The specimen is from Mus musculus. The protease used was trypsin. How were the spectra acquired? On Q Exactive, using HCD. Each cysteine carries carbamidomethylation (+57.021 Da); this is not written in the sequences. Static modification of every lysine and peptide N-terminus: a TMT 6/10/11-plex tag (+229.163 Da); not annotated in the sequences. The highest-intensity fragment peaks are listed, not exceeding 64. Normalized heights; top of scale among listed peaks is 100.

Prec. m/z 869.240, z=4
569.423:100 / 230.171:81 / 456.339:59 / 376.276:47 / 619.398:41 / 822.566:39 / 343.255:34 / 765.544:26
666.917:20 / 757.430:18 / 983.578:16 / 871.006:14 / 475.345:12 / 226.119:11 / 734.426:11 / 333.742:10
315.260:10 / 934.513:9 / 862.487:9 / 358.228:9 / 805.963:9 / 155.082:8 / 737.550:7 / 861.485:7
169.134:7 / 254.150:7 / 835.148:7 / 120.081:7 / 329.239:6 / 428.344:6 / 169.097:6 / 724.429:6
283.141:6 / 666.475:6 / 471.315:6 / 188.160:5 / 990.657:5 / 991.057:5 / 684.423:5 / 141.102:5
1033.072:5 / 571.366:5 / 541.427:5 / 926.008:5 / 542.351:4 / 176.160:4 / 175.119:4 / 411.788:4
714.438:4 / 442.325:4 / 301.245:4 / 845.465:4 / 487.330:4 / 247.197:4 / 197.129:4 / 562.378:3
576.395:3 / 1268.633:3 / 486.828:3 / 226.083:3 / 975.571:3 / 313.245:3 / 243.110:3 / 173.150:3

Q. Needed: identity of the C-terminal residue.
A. Lysine (K).

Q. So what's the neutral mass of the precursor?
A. That works out to 3472.931 Da: (m/z − 1.00728) × 4.

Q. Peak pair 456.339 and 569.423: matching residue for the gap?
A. The gap equals 113.084 and corresponds to leucine or isoleucine (L/I), which has a residue mass of 113.084.

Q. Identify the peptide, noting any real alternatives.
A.
  LILPVGPAGGNQM[Oxidation]LEQYDKLQDGSVK 0.99

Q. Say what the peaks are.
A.
141.102  int(PA-28)
155.082  int(GP)
169.097  int(PA)
169.134  int(PV-28)
197.129  int(PV)
226.119  int(GPA)
230.171  tag ion
243.110  int(NQ)
254.150  int(PVG)
283.141  int(GPAG)
315.260  a1
343.255  b1
376.276  y1
428.344  a2
456.339  b2
475.345  y2
541.427  a3
562.378  y3
569.423  b3
619.398  y4
666.475  b4
666.917  y8(2+)
714.438  int(DKLQ)
724.429  y9(2+)
734.426  y5
737.550  a5
765.544  b5
805.963  y10(2+)
822.566  b6
845.465  y6-17
861.485  y11-17(2+)
862.487  y6
926.008  y12-17(2+)
934.513  y12(2+)
975.571  y7
990.657  b8
991.057  y13(2+)

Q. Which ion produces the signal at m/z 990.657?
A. The ion at m/z 990.657 is b8, corresponding to the first 8 residues (LILPVGPA), charge 1+.